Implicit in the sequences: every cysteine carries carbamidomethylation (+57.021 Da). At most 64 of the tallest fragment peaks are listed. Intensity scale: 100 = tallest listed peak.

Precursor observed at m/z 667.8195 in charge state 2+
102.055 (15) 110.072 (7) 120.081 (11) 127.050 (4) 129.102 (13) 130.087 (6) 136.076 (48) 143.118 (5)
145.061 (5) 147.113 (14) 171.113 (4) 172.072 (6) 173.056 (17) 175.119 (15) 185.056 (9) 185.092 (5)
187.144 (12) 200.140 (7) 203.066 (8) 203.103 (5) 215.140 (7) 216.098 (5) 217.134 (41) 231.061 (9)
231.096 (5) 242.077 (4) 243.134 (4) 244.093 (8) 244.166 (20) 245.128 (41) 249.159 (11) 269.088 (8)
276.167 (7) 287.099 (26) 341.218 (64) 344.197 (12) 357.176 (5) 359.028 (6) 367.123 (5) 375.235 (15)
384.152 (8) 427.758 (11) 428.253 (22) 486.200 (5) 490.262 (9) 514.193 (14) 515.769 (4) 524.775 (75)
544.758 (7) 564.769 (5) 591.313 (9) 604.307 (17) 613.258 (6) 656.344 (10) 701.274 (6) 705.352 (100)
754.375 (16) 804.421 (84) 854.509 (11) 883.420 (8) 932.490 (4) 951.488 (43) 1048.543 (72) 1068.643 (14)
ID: DGNPFVTNDVTR
ID confidence: near certain
Error: -1.3 ppm; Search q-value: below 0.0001; From protein: Phosphoenolpyruvate carboxylase (ppc, A0A3G8M6Q0); Position in protein: 256-267; Precursor neutral mass: 1333.624 Da; Order not fixed by the main ion series: D1-G2
Interpreted peaks: 120.081: immonium F, 145.061: a2, 172.072: internal-GN, 173.056: b2, 175.119: y1, 216.098: internal-TN, 217.134: internal-PF-CO, 245.128: internal-PF, 269.088: b3-H2O, 276.167: y2, 287.099: b3, 344.197: internal-PFV, 367.123: b4-NH3, 375.235: y3, 384.152: b4, 490.262: y4, 514.193: b5-NH3, 515.769: y9-H2O 2+, 524.775: y9 2+, 604.307: y5, 613.258: b6-NH3, 705.352: y6, 804.421: y7, 951.488: y8, 1048.543: y9

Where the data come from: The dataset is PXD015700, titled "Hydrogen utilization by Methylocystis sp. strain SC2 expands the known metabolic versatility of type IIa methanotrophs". Origin (species): Methylocystis hydrogenophila. Experimental condition: strain: SC2; material: cells. Proteolysis: trypsin. Spectrometer: Q Exactive.